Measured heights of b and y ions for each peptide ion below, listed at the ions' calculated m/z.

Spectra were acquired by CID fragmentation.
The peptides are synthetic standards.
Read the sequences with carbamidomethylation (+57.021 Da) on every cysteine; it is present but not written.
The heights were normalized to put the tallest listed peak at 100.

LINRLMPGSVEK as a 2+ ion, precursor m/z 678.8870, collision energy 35
#1 227.175   3 [b2]
#2 276.155   9 [y2]
#3 341.218   5 [b3]
#4 371.226   1 [b6(2+)]
#5 374.189   2 [y7(2+)]
#6 375.224   6 [y3]
#7 448.263   1 [b8(2+)]
#8 462.256   4 [y4]
#9 491.779   3 [b9(2+)]
#10 497.319   11 [b4]
#11 519.277   7 [y5]
#12 541.313   3 [b10(2+)]
#13 565.803   11 [y10(2+)]
#14 605.834   9 [b11(2+)]
#15 610.404   14 [b5]
#16 616.330   80 [y6]
#17 622.345   15 [y11(2+)]
#18 741.444   100 [b6]
#19 747.371   10 [y7]
#20 838.497   5 [b7]
#21 860.455   7 [y8]
#22 895.518   9 [b8]
#23 982.550   17 [b9]
#24 1016.556   2 [y9]
#25 1081.619   37 [b10]
#26 1130.599   5 [y10]
#27 1210.661   41 [b11]
#28 1243.683   1 [y11]

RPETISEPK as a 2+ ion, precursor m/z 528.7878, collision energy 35
#1 244.166   35 [y2]
#2 254.161   3 [b2]
#3 299.171   1 [b5(2+)]
#4 373.208   1 [y3]
#5 383.204   2 [b3]
#6 402.211   1 [y7(2+)]
#7 407.209   1 [b7(2+)]
#8 450.737   1 [y8(2+)]
#9 455.735   1 [b8(2+)]
#10 460.240   2 [y4]
#11 484.251   1 [b4]
#12 573.324   1 [y5]
#13 597.336   4 [b5]
#14 674.372   3 [y6]
#15 684.367   5 [b6]
#16 803.415   2 [y7]
#17 813.410   100 [b7]
#18 900.467   4 [y8]
#19 910.463   1 [b8]

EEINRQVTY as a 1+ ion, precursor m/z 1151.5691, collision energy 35
#1 372.177   1 [b3]
#2 382.197   4 [y3]
#3 486.219   2 [b4]
#4 510.256   1 [y4]
#5 642.321   31 [b5]
#6 666.357   7 [y5]
#7 770.379   10 [b6]
#8 780.400   8 [y6]
#9 869.448   11 [b7]
#10 893.484   100 [y7]
#11 970.495   37 [b8]
#12 1022.527   65 [y8]